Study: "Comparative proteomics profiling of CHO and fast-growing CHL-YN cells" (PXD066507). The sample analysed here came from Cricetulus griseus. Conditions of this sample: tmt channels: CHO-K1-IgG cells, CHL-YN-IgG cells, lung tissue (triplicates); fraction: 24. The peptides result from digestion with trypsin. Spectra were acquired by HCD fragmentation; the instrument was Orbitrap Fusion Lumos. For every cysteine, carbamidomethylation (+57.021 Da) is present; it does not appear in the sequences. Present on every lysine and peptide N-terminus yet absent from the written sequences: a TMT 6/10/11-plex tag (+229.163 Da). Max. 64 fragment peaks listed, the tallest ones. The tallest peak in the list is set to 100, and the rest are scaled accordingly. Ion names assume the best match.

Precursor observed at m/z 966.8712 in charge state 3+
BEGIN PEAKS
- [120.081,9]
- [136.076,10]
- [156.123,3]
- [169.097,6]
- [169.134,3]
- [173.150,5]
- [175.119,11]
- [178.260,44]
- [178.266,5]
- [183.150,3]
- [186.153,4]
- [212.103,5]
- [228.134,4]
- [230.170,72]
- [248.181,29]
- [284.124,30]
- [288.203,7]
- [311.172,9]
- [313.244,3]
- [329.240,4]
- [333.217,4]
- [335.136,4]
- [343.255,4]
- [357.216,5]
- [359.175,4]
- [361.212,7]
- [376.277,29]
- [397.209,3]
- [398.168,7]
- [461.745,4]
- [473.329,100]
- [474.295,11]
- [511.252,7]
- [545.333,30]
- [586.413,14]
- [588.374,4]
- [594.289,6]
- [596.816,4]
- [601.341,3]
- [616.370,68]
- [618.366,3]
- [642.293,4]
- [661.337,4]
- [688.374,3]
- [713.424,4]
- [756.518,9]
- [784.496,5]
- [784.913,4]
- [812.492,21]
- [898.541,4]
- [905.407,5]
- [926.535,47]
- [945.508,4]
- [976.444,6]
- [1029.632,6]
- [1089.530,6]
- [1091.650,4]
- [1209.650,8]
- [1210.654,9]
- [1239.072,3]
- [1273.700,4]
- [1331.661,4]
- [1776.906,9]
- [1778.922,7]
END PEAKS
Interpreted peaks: 136.076 [imm(Y)], 169.097 [internal AP], 212.103 [internal NP], 228.134 [internal IN], 230.170 [whole tag], 284.124 [internal PAD], 311.172 [internal PVN], 333.217 [a1], 335.136 [internal GNY], 359.175 [internal INM], 361.212 [b1], 376.277 [y1], 397.209 [internal PADI], 398.168 [internal NPAD], 473.329 [y2], 474.295 [b2], 511.252 [internal PADIN], 545.333 [b3], 586.413 [y3], 588.374 [a4], 594.289 [internal PVNPAD], 601.341 [y9-NH3++], 616.370 [b4], 642.293 [internal PADINM], 713.424 [b5], 756.518 [y5], 784.496 [a6], 812.492 [b6], 898.541 [a7], 926.535 [b7], 1209.650 [b10], 1210.654 [b10 isotope]
Proposed peptides:
1. MLAAPVNPADINMIQGNYGLLPK - very strong
Molecular formula: C125[13C]8H218N30[15N]2O35S2; Error: +0.2 ppm; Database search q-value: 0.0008; Taxon: Cricetulus griseus; Order taken from the database: P8-D10, I11-Y18, G19-L20